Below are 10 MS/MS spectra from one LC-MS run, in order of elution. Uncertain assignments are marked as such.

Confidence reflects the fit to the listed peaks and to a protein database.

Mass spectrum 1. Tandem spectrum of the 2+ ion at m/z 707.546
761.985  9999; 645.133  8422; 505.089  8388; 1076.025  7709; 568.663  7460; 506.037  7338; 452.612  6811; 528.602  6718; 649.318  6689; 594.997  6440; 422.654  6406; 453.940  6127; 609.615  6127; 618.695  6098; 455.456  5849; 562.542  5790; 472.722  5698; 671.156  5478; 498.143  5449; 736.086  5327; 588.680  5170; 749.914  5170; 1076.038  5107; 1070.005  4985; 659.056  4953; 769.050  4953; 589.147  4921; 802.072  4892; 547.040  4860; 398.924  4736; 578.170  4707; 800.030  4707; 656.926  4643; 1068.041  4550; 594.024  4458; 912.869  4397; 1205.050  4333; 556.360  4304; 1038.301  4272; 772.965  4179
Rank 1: no peptide assigned
Measured neutral mass: 1413.077 Da

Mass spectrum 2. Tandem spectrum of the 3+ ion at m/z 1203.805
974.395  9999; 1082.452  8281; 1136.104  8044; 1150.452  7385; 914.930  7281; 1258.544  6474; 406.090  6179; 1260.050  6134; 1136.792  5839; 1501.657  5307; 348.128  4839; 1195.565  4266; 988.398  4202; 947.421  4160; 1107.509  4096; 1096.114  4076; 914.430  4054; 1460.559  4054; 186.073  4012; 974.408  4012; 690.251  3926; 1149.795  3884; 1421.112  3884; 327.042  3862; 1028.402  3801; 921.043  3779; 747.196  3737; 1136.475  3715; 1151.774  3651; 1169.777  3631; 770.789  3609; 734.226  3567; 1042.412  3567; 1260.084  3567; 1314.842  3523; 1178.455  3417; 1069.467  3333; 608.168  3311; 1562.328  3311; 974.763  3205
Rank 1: unidentified
Measured neutral mass: 3608.393 Da

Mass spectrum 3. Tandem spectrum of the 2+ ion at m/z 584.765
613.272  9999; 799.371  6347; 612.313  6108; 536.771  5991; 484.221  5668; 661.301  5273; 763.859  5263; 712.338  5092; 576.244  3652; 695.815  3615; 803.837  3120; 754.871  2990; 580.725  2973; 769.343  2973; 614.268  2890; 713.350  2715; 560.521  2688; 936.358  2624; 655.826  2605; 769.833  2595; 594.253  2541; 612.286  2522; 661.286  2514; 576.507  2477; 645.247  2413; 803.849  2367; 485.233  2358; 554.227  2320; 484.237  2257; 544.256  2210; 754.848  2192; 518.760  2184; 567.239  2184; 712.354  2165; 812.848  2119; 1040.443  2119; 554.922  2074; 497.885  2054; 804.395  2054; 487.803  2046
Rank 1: unassigned
Measured neutral mass: 1167.515 Da

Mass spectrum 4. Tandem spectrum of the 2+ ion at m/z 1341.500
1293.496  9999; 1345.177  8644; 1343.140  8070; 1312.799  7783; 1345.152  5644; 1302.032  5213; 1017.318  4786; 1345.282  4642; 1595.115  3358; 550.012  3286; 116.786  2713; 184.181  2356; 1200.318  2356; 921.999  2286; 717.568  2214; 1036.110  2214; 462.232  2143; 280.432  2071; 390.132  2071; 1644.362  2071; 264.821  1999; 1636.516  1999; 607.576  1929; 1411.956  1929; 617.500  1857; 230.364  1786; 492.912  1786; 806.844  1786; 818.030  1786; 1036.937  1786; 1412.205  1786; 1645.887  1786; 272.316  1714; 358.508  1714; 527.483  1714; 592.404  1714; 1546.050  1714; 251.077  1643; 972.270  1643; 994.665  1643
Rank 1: unidentified
Measured neutral mass: 2680.985 Da

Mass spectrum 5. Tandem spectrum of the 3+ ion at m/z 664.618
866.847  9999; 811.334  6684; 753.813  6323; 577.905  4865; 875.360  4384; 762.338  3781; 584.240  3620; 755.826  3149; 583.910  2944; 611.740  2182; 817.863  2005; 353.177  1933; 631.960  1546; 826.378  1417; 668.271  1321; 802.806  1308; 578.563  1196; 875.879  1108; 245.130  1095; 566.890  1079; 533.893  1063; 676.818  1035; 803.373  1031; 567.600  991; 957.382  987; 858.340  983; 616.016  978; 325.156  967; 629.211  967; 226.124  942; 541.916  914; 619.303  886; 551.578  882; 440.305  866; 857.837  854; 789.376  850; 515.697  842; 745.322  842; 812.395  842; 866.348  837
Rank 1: no reliable match
Measured neutral mass: 1990.832 Da

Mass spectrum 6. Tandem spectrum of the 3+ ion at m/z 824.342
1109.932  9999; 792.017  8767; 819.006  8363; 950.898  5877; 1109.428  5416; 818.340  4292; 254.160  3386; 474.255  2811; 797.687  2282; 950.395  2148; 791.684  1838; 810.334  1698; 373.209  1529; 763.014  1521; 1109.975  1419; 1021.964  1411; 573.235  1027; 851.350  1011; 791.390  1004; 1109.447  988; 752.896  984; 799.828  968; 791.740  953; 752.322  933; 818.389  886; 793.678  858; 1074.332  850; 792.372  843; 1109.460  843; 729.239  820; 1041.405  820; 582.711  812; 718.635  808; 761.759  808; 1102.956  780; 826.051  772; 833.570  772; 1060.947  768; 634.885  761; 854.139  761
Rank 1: no confident match
Measured neutral mass: 2470.004 Da

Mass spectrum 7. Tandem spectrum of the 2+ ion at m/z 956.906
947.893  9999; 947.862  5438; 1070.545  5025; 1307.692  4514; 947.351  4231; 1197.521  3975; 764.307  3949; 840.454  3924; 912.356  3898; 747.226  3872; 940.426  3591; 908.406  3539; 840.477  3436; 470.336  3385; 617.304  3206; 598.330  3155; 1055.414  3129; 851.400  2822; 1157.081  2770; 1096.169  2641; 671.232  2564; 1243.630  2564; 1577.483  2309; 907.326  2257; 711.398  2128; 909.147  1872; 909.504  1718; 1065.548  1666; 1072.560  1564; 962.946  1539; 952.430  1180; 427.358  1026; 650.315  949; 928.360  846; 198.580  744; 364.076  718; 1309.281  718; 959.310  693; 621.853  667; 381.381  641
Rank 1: none found
Measured neutral mass: 1911.797 Da

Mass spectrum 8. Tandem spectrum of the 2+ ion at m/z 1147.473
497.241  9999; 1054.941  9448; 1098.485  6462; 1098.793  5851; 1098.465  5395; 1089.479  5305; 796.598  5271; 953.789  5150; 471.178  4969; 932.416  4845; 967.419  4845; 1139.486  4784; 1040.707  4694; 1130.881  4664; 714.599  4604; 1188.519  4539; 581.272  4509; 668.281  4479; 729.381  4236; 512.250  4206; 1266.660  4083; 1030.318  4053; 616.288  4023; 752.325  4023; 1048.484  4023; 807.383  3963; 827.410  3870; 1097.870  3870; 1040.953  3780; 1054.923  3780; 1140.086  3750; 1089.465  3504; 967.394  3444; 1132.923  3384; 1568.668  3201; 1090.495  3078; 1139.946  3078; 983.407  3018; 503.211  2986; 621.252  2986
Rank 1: no confident match
Measured neutral mass: 2292.931 Da

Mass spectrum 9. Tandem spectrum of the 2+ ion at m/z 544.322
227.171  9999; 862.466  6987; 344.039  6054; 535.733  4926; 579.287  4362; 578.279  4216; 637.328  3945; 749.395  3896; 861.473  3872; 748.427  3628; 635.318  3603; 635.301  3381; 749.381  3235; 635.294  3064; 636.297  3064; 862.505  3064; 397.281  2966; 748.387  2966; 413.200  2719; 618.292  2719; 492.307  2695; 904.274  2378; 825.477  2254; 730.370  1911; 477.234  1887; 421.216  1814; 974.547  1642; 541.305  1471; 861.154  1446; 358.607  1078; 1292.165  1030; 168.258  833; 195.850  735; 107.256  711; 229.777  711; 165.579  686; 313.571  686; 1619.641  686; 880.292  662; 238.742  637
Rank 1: LLLGLTSADGK (more likely than not, 70%)
Measured neutral mass: 1086.629 Da
What each peak is: 397.281 -> b4, 477.234 -> y5, 578.279 -> y6, 730.370 -> y8-H2O, 748.387 -> y8, 861.473 -> y9, 974.547 -> y10

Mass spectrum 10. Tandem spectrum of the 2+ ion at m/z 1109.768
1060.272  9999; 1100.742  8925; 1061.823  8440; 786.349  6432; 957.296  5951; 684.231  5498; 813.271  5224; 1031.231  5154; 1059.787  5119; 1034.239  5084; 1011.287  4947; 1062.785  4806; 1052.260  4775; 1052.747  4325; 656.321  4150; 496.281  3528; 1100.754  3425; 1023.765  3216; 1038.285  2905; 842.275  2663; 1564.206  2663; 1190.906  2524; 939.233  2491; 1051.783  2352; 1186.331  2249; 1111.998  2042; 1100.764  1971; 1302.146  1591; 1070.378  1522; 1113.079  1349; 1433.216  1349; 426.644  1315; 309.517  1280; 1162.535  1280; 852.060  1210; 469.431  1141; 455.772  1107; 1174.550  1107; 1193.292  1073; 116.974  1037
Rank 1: no reliable match
Measured neutral mass: 2217.521 Da

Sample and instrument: Sample from Homo sapiens. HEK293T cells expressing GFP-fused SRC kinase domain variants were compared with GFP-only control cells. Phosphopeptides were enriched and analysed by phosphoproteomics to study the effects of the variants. Lysate digested with EasyPep Mini kit; phosphopeptides enriched with High-Select TiO2 kit; LC-MS/MS. Recorded for this sample: strain: HEK293T; material: cell lysate; extract: TiO2 phosphopeptide enrichment. Digestion of the proteins employed trypsin.